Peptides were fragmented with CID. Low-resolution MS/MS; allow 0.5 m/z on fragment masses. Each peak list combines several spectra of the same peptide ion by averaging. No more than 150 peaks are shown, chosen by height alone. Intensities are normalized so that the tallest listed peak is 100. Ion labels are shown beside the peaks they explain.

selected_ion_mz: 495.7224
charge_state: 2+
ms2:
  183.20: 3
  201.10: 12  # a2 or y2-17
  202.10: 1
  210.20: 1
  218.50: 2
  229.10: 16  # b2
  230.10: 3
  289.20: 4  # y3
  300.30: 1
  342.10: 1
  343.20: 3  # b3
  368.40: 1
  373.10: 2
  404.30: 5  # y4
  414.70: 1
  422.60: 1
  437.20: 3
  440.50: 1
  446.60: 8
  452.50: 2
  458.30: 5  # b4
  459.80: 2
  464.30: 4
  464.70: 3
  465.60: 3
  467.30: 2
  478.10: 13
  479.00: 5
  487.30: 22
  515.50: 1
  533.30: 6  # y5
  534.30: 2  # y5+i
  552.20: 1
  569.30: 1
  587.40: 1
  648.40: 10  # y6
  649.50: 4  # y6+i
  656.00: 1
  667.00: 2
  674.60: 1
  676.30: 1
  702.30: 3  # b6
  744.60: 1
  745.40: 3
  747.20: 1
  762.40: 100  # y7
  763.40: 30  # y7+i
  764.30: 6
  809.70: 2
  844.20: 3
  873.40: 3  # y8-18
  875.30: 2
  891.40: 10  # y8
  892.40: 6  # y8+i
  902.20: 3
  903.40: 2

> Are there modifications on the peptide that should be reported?
No reportable modification.

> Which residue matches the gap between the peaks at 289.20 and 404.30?
The residue matching the gap of 115.10 is aspartate (D), residue mass 115.03.

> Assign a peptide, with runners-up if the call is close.
VENDEDAAK
Chance of being right: 0.99

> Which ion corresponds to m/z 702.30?
The signal at m/z 702.30 corresponds to b6, namely the first 6 residues (VENDED), charge 1+.